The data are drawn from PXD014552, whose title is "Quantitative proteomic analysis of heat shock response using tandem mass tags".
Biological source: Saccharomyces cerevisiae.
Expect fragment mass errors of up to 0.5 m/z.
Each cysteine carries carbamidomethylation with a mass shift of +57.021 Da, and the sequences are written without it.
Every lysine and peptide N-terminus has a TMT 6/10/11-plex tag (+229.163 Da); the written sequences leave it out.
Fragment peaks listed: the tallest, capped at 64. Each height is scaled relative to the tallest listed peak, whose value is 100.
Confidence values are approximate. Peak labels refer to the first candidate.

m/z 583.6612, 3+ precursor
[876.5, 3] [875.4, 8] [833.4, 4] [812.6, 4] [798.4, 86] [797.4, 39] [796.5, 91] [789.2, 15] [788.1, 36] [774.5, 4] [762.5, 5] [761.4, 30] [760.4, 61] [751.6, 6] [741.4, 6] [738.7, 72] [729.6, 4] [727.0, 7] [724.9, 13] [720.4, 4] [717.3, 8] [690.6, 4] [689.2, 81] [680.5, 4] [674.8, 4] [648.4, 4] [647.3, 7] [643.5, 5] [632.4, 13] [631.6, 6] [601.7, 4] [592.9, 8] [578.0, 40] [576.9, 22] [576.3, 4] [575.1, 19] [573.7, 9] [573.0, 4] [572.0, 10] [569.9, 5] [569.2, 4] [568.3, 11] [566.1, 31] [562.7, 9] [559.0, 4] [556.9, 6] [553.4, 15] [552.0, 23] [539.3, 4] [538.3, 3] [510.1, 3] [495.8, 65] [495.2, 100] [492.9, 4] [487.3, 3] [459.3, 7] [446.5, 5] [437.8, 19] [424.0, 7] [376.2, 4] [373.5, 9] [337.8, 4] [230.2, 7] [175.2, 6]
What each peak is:
495.2: b5²⁺
689.2: b8²⁺
738.7: b9²⁺
760.4: y6
578.0: parent-H2O³⁺
788.1: b10²⁺
761.4: y6 M+1
552.0: b6²⁺
437.8: b4²⁺
373.5: b3²⁺ or y3
875.4: y7
647.3: y5
175.2: y1
876.5: y7 M+1
538.3: y9²⁺
487.3: y4
Candidate peptides: {"SKAEDICNVVR": "high"}
PTMs: only the fixed ones
Precursor mass error: -2.2 ppm
Protein match: RNA-binding protein NAB6 (NAB6, Q03735)
Species: Saccharomyces cerevisiae
Observed mass: 1747.962 Da